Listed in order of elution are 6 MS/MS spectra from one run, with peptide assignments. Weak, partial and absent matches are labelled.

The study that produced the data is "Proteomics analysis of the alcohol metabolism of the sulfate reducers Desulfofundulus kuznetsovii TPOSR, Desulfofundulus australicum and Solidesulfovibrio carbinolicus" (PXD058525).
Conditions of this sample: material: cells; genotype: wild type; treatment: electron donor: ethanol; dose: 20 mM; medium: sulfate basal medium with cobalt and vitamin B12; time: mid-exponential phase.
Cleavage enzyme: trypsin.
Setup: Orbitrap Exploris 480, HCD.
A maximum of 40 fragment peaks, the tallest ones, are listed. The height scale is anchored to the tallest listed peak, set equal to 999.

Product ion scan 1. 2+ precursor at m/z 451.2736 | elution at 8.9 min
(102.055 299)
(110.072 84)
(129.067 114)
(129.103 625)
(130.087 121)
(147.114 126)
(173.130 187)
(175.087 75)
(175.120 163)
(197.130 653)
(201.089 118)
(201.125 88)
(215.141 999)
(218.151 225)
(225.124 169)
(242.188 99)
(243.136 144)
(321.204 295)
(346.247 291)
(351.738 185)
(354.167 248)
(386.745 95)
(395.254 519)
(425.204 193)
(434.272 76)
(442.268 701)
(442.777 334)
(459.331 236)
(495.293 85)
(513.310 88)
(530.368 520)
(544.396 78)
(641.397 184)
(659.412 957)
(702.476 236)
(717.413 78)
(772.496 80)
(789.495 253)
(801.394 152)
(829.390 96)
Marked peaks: 215.141 -> a2 | 659.412 -> y6 | 442.268 -> precursor-H2O^2 | 129.103 -> y1-H2O | 530.368 -> y5 | 102.055 -> a1 | 321.204 -> y6-H2O^2 | 346.247 -> y3 | 354.167 -> b3-H2O | 459.331 -> y4 | 218.151 -> y2 | 425.204 -> b4-H2O | 641.397 -> y6-H2O | 225.124 -> b2-H2O | 243.136 -> b2 | 147.114 -> y1 | 130.087 -> y1-NH3 | 201.089 -> internal EA | 242.188 -> internal LK | 201.125 -> y2-NH3 | 772.496 -> y7
ID: EIEALKAK - 99%
Precursor error: +5.1 ppm; Intensity explained: 65%; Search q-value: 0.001

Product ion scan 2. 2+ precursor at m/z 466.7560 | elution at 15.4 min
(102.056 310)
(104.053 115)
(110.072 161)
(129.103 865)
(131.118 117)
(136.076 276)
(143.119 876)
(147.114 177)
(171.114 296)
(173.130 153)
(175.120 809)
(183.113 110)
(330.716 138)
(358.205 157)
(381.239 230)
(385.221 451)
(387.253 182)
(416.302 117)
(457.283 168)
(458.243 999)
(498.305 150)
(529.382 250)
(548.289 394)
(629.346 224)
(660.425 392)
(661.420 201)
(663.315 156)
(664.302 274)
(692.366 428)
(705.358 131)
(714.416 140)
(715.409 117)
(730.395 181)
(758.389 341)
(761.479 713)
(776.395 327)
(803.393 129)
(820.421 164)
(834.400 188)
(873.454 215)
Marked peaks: 458.243 -> precursor-NH3^2 | 175.120 -> y1 | 385.221 -> b3 | 548.289 -> y4 | 758.389 -> b6 | 776.395 -> y6 | 102.056 -> imm(E) | 629.346 -> b5 | 730.395 -> a6 | 663.315 -> y5 | 498.305 -> b4 | 104.053 -> imm(M)
ID: RLDLMER - 95%
Precursor error: +7.0 ppm; Intensity explained: 38%; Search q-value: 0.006

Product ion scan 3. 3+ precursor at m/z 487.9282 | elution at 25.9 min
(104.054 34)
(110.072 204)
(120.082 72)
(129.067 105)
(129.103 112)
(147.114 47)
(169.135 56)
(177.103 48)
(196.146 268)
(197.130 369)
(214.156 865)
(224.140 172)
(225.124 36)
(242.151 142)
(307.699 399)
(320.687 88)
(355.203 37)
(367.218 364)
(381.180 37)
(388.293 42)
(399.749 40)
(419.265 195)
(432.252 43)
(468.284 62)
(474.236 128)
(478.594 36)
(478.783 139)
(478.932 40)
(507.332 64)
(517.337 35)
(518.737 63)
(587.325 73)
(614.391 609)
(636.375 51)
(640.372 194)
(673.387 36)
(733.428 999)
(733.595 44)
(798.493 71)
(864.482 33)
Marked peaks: nothing assigned
ID: unidentified

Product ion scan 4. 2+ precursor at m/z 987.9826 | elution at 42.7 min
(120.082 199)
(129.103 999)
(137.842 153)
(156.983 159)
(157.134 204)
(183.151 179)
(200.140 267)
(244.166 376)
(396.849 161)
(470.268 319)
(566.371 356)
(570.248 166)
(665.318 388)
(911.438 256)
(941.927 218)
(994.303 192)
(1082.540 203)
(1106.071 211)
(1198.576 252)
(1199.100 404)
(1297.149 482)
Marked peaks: nothing assigned
ID: unknown

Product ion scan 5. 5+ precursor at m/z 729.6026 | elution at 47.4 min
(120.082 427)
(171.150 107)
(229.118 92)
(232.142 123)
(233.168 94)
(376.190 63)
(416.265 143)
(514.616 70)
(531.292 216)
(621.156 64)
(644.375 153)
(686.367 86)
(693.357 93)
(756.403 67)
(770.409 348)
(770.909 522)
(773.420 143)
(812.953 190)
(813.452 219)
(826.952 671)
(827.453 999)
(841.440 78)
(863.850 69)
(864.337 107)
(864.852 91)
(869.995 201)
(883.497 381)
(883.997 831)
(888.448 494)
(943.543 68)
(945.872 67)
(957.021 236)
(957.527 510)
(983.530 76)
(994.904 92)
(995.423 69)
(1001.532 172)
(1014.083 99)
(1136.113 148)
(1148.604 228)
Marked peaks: nothing assigned
ID: unidentified
A peptide near this m/z would explain some peaks: VRDLFEQARGQAPAIIFIDELDALGR (4+), giving 232.142 -> y2 | 416.265 -> y4 | 531.292 -> y5 | 644.375 -> y6 | 773.420 -> y7 | 888.448 -> y8 | 1001.532 -> y9

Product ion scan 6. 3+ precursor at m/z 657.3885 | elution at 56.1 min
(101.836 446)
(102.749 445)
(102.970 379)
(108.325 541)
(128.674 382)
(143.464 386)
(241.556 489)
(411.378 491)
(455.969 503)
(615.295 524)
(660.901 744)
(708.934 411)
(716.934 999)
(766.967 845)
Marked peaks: nothing assigned
ID: unassigned